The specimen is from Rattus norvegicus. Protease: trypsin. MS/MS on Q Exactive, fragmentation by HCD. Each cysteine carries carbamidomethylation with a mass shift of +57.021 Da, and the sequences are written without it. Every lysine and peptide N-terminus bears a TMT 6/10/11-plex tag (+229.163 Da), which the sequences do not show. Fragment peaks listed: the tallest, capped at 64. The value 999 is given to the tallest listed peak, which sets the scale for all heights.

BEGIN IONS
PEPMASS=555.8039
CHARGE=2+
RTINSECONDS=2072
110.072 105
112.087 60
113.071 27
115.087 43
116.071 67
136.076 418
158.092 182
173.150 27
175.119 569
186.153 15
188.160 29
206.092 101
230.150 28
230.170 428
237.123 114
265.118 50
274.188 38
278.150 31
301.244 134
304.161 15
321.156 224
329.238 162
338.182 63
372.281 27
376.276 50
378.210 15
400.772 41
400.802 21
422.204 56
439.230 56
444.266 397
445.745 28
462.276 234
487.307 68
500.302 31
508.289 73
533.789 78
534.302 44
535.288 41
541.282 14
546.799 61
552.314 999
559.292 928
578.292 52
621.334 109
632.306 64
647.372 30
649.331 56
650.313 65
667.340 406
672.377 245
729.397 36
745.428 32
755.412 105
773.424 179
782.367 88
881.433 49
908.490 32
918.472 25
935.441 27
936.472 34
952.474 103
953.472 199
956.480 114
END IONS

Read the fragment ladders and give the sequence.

The precursor at m/z 555.8039 with charge 2+ has a neutral mass of 1109.593 Da.

From a start of water plus a proton (19.018), the y ions read from the C-terminal end:
y1 175.119: +156.101 = R
y2 338.182: +163.063 = Y
y3 439.230: +101.048 = T
y4 552.314: +113.084 = L/I
y5 667.340: +115.026 = a gap consistent with D
y6 782.367: +115.027 = D
From the end of the y ladder to the whole peptide (MH+): 328.23 = V with the terminal +229.16

b series, N-terminal residue first, counted from a proton (1.007):
b1 329.238: +328.231 = V with the terminal +229.16
b2 444.266: +115.028 = D
b3 559.292: +115.026 = a gap consistent with D
b4 672.377: +113.085 = L/I
b5 773.424: +101.047 = T
Difference between MH+ less water and the last b ion: 319.17 = a gap, perhaps R + Y

From these steps alone: VD(115.026 Da)LTYR. L is written for L/I.

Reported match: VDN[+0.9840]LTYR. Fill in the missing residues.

115.026 = N[+0.9840] (calculated 115.027)
Calculated mass 1109.592 Da; observed 1109.593 Da.

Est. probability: 99%
What each peak is: y_1 175.119 | y_2 338.182 | y_3 439.230 | y_4 552.314 | y_5 667.340 | y_6 782.367 | b_1 329.238 | b_2 444.266 | b_3 559.292 | b_4 672.377 | b_5 773.424 | y_1-NH3 158.092 | y_2-NH3 321.156 | y_3-NH3 422.204 | y_4-H2O 534.302 | y_4-NH3 535.288 | y_5-H2O 649.331 | y_5-NH3 650.313 | b_3-H2O 541.282 | b_5-H2O 755.412 | b_6-H2O 918.472 | a_1 301.244 | a_5 745.428 | prec-H2O²⁺ 546.799 | int. TY-CO 237.123 | int. TY 265.118 | imm(R-NH3) 112.087 | imm(Y) 136.076 | intact tag 230.170